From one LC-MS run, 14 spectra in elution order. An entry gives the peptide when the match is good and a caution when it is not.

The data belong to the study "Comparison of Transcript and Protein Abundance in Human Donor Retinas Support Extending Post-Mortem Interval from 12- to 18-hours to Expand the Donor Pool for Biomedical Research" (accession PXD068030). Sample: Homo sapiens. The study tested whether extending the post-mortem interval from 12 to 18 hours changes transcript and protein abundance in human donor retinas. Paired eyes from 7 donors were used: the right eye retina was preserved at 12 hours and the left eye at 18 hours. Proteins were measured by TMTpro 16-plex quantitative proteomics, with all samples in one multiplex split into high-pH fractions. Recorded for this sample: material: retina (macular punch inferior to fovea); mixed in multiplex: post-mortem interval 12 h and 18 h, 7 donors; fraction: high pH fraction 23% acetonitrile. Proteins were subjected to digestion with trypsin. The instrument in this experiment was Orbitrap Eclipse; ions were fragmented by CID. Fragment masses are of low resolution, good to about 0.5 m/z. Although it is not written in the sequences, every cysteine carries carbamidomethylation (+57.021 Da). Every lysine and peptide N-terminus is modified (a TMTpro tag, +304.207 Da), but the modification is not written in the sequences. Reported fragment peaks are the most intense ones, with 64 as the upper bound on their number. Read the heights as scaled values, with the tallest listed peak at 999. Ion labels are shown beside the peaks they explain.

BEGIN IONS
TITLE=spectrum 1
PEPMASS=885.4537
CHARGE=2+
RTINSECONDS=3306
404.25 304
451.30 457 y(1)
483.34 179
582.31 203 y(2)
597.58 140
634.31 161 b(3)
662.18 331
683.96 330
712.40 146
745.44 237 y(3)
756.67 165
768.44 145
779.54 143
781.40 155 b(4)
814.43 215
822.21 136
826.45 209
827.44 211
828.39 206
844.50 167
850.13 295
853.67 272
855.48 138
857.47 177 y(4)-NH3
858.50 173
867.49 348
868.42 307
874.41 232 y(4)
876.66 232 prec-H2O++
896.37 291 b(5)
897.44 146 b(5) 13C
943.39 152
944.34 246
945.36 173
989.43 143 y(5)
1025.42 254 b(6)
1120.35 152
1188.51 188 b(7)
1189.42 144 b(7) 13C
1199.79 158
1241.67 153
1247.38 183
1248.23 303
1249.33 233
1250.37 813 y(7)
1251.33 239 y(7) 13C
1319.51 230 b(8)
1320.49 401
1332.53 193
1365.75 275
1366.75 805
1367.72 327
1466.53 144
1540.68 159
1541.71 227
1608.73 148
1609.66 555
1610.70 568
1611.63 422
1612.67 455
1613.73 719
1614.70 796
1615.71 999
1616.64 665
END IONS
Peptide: SQNFDEYMK, 99%
Modifications: only the fixed ones
Bond coverage: 7 of 8
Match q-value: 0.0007
Observed mass: 1768.893 Da
Cleavage: one end was not made by the enzyme
Order not fixed by the main ion series: S1-Q2

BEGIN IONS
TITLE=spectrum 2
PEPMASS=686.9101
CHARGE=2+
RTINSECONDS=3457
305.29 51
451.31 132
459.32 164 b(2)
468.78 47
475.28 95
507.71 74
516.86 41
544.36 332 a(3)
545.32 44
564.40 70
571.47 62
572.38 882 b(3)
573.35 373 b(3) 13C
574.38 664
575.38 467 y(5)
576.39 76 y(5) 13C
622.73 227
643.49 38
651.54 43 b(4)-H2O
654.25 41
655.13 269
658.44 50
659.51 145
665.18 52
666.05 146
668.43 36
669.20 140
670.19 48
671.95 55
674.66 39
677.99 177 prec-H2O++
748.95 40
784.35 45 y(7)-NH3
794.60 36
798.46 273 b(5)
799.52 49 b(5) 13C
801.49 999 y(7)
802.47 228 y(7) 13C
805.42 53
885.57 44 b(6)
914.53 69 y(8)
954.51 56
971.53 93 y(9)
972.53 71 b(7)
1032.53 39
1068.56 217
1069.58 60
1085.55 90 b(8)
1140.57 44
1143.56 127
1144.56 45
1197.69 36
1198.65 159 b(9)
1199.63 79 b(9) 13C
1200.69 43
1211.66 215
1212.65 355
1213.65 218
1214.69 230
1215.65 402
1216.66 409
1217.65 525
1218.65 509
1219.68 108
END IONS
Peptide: PGIPESSLLR, 99%
Modifications: only the fixed ones
Bond coverage: 8 of 9
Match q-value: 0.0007
Observed mass: 1371.806 Da
Order not fixed by the main ion series: P4-E5

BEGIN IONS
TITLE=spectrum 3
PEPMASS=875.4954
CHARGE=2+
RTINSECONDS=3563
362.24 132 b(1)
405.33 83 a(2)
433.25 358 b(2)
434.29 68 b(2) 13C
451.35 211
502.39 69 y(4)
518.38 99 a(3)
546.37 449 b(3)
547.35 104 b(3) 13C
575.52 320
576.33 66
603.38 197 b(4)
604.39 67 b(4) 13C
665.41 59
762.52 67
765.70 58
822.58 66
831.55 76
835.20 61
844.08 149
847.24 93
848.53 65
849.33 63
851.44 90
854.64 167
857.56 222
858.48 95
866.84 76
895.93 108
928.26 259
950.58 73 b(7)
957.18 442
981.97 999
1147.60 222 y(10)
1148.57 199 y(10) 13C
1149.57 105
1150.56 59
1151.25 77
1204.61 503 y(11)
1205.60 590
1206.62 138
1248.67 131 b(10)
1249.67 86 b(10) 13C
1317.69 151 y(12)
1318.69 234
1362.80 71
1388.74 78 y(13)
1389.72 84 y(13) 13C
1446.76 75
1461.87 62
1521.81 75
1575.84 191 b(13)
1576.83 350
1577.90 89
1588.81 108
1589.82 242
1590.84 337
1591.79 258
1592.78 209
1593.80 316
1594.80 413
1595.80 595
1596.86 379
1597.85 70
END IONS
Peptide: GAIGPYSQAVLVDR, 99%
Modifications: only the fixed ones
Bond coverage: 7 of 13
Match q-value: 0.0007
Observed mass: 1748.976 Da
Cleavage: one end was not made by the enzyme
Order not fixed by the main ion series: P5-S7, Q8-V10, L11-D13

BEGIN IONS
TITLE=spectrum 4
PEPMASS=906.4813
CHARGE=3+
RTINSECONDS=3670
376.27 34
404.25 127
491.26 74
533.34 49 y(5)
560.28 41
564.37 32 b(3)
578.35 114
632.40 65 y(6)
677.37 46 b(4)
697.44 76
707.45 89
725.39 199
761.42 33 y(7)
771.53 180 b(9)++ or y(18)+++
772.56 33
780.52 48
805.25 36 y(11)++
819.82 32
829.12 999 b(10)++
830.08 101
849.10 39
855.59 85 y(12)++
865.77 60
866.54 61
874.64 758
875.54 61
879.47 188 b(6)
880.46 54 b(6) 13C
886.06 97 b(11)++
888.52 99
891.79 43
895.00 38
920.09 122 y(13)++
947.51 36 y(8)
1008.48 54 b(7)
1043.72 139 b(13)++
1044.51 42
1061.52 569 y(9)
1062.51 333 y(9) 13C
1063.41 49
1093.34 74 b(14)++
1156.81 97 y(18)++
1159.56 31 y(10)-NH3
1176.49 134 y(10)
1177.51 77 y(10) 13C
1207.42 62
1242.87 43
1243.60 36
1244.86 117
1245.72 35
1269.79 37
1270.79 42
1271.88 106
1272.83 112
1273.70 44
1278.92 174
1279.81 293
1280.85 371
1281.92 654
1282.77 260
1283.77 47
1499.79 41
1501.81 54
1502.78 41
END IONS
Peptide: TSALSDETKN[Deamidated]NWEVSALSR, 95%
Modifications: deamidation on N10
Bond coverage: 12 of 18
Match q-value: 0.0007
Observed mass: 2716.422 Da
Order not fixed by the main ion series: S2-A3, S5-D6, S15-R19

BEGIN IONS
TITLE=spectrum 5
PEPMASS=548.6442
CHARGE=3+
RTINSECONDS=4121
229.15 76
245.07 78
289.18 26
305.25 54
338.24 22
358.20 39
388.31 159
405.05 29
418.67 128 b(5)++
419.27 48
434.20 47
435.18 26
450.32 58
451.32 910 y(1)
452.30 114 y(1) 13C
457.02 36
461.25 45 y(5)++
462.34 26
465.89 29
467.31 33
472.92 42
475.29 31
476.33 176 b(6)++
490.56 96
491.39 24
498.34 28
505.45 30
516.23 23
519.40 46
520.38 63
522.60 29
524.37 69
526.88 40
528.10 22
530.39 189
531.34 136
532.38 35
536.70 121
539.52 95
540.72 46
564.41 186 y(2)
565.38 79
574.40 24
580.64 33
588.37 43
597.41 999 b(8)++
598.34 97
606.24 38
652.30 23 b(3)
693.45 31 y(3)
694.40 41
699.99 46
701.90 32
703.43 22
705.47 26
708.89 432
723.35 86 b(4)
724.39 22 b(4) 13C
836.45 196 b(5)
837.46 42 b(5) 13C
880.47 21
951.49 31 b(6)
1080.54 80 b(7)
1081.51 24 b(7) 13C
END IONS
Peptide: MESALDQ[Deamidated]LK, 99%
Modifications: deamidation on Q7
Bond coverage: 6 of 8
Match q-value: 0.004
Observed mass: 1642.911 Da
Order not fixed by the main ion series: M1-S3

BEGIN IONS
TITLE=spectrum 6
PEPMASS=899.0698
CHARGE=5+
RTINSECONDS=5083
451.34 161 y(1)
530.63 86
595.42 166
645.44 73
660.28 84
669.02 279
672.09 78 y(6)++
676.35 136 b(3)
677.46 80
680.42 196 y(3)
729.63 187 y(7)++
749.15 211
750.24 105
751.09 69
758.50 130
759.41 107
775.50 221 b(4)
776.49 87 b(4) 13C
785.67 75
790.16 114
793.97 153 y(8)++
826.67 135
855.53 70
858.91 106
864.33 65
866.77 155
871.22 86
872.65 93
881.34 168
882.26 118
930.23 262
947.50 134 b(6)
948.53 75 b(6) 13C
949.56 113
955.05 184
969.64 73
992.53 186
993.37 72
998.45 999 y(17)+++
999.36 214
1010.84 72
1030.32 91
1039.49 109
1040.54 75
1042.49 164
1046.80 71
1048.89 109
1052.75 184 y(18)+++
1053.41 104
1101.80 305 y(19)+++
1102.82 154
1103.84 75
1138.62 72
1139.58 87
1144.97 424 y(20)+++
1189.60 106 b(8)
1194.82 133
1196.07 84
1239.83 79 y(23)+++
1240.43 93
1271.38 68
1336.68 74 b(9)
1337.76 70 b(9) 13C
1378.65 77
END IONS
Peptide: ELEVN[Deamidated]GIEFYPQKEFDEDLEDKTENDK, 90%
Modifications: deamidation on N5
Bond coverage: 12 of 26
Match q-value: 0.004
Observed mass: 4490.313 Da
Order not fixed by the main ion series: E1-E3, N5-G6, P11-L19, K22-E24, N25-D26

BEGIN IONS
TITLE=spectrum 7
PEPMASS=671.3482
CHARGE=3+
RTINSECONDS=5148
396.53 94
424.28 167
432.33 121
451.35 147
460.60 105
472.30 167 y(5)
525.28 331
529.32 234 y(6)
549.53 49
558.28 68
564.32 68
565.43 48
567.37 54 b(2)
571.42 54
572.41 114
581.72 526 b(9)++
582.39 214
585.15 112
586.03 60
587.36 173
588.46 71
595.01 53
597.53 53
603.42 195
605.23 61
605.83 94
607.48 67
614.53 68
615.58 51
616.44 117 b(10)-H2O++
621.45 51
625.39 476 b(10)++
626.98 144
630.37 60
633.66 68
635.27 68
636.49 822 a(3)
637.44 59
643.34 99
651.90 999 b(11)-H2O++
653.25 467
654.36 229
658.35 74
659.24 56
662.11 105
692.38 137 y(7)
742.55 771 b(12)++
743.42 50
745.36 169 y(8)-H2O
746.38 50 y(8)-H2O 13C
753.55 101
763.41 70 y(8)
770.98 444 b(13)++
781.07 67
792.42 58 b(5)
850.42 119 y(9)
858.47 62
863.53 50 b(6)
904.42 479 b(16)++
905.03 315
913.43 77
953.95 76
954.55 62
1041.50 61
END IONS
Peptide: DFPGAAGEISAYGPGLVS, 90%
Modifications: only the fixed ones
Bond coverage: 9 of 17
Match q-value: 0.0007
Observed mass: 2011.023 Da
Cleavage: one end was not made by the enzyme
Order not fixed by the main ion series: D1-F2, P3-A5, G7-I9, P14-L16, V17-S18

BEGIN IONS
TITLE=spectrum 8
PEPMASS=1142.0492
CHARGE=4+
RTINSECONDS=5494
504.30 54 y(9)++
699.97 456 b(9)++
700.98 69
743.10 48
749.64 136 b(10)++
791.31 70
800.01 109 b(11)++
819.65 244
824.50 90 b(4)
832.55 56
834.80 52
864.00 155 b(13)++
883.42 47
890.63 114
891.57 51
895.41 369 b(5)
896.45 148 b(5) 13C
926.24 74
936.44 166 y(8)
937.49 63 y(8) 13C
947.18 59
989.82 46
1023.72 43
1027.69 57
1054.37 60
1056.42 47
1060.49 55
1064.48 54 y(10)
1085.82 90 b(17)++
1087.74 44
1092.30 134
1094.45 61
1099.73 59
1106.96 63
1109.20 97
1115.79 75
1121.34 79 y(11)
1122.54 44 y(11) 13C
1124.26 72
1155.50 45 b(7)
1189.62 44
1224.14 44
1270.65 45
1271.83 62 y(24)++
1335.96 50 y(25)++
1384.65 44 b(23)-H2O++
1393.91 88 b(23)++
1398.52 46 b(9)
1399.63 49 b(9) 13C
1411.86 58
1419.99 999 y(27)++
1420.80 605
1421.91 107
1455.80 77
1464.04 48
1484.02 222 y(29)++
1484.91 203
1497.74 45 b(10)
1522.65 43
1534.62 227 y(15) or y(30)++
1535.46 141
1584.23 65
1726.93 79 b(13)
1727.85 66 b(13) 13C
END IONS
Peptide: EFQDAPYNEVTGAPAQFEGTEQ[Deamidated]APFLGSRGGAPFQFGGQR selected as M+1, 35%; else EFQDAPYNEVTGAPAQFEGTEQAPFLGSRGGAPFQFGGQ[Deamidated]R selected as M+1, 25%; else EFQDAPYNEVTGAPAQFEGTEQAPFLGSRGGAPFQ[Deamidated]FGGQR selected as M+1, 20%; else EFQDAPYNEVTGAPAQ[Deamidated]FEGTEQAPFLGSRGGAPFQFGGQR selected as M+1, 10%
Observed mass: 4564.168 Da (M+1 peak)

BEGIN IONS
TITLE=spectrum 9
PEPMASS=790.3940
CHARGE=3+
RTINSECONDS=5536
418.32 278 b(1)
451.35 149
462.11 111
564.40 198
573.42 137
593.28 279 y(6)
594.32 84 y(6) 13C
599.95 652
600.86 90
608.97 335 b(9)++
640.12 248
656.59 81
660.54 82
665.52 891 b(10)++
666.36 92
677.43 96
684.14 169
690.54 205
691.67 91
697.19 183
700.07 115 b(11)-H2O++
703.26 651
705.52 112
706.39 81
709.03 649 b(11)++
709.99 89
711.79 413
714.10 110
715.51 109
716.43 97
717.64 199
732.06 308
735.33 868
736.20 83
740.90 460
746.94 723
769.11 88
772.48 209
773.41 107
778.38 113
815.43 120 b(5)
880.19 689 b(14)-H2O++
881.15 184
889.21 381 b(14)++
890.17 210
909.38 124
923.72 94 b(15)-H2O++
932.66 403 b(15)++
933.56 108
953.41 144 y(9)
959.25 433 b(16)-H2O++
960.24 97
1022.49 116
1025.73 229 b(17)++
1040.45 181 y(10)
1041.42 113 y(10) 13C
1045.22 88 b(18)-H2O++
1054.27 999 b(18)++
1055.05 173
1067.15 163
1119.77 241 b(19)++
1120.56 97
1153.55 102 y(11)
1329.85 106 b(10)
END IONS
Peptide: LPSNVDQSALSCSLSADGML, 90%
Modifications: only the fixed ones
Bond coverage: 10 of 19
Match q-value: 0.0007
Observed mass: 2368.160 Da
Cleavage: one end was not made by the enzyme
Order not fixed by the main ion series: P2-V5, D6-A9, C12-L14, A16-D17

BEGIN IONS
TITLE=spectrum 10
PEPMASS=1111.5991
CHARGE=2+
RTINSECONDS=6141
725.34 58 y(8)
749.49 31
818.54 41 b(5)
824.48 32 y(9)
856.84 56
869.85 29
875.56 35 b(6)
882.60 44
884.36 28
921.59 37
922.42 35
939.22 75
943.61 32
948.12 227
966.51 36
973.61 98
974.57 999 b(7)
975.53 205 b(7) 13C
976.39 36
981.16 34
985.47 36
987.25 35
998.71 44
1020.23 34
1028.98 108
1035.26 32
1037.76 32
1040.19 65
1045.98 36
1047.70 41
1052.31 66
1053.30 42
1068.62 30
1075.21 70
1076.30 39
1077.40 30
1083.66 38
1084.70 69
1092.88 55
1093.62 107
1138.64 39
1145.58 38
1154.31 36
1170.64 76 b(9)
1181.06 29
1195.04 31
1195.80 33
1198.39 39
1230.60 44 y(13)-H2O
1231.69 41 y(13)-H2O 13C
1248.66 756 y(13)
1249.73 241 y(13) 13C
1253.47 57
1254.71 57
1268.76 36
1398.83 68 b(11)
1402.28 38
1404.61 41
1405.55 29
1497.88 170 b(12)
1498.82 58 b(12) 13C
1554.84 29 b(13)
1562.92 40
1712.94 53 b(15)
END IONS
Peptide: ALEEAGVPVDLVGGTSIGSF, 90%
Modifications: only the fixed ones
Bond coverage: 8 of 19
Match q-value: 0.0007
Observed mass: 2221.184 Da
Cleavage: one end was not made by the enzyme
Order not fixed by the main ion series: A1-A5, P8-V9, D10-L11, G14-T15, S16-F20

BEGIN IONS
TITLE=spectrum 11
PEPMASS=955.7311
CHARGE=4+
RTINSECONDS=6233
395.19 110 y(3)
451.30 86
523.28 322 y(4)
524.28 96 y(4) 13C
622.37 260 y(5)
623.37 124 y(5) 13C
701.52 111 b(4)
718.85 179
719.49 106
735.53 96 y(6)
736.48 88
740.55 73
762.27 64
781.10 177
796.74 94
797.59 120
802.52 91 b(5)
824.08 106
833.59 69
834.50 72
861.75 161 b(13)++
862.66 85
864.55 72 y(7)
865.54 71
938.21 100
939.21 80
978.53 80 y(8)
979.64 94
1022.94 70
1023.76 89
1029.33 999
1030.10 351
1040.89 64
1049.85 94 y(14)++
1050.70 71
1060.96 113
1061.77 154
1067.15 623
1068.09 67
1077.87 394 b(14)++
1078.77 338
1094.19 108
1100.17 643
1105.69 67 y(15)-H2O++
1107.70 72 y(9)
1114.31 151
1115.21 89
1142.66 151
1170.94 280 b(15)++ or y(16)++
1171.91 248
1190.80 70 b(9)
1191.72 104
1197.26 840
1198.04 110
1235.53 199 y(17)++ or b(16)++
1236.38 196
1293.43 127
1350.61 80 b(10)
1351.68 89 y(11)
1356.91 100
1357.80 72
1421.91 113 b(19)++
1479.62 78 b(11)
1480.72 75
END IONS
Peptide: LGLLTSDADCEIEKWEDQ[Deamidated]ENEIVQYGR, 40%; else LGLLTSDADCEIEKWEDQENEIVQYGR selected as M+1, 20%; else LGLLTSDADCEIEKWEDQEN[Deamidated]EIVQYGR, 20%
Observed mass: 3818.895 Da

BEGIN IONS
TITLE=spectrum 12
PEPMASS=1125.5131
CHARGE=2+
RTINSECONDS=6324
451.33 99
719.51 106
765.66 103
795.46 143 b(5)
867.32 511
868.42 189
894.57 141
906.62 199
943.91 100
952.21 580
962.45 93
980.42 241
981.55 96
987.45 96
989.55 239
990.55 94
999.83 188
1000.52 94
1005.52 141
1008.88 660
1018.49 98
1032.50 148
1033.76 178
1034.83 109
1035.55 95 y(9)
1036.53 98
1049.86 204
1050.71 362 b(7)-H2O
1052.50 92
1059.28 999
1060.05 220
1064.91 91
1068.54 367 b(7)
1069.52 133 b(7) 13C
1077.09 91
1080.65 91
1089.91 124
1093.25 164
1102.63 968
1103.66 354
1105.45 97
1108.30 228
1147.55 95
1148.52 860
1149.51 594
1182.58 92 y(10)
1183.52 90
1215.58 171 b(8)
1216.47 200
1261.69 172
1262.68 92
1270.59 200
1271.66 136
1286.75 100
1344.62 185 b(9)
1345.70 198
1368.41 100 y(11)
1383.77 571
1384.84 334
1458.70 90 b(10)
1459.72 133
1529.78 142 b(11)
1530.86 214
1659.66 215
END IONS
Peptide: ASAFNSWFENAEEDLTD, 90%
Modifications: only the fixed ones
Bond coverage: 7 of 16
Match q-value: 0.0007
Observed mass: 2249.012 Da
Cleavage: one end was not made by the enzyme
Order not fixed by the main ion series: A1-N5, E12-D17

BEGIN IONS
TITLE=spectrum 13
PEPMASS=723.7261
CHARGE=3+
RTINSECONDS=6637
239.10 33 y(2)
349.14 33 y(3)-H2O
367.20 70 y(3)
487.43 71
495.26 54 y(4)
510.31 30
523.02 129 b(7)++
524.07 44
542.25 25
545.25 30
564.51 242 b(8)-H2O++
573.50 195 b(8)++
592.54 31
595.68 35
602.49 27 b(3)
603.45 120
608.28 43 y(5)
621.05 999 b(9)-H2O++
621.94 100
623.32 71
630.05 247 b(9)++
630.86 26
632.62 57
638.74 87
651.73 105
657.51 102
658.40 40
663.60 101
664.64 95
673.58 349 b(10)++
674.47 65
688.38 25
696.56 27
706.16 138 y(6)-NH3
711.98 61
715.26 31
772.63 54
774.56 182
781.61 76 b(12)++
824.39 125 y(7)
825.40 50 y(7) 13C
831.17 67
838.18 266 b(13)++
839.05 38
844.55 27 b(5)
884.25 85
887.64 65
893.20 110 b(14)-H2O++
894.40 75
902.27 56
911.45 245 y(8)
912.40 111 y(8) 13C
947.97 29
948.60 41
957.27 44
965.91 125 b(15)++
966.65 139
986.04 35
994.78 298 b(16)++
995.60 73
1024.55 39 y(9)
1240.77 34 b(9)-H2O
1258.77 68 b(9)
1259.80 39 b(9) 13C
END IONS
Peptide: LLALEEATLSTDLQQGY, 90%
Modifications: only the fixed ones
Bond coverage: 11 of 16
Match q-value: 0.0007
Observed mass: 2168.156 Da
Cleavage: one end was not made by the enzyme
Order not fixed by the main ion series: L1-A3, L4-E5, E6-A7, T11-D12

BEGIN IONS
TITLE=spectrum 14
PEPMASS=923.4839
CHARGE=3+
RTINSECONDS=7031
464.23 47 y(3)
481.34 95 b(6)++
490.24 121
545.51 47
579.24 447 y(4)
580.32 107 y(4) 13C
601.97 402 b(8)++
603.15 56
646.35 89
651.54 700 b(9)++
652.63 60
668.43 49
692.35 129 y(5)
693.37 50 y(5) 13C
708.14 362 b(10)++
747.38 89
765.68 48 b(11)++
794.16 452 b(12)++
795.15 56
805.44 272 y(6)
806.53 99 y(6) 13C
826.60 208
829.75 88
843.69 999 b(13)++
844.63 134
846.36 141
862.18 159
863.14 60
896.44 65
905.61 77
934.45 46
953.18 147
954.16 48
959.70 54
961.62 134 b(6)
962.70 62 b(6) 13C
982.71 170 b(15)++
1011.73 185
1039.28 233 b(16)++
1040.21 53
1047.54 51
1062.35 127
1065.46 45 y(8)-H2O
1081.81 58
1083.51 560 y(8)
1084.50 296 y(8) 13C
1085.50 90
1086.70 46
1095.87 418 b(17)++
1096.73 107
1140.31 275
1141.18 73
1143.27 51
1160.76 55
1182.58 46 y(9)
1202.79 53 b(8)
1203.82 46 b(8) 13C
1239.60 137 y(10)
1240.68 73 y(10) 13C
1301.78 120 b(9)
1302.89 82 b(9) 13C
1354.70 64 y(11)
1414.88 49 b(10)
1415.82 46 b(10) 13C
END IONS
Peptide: SEVELVQLVIDGVN[Deamidated]YLIDCER, 95%
Modifications: deamidation on N14
Bond coverage: 11 of 20
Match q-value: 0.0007
Observed mass: 2767.430 Da
Order not fixed by the main ion series: S1-V6, Q7-L8, N14-Y15, C19-R21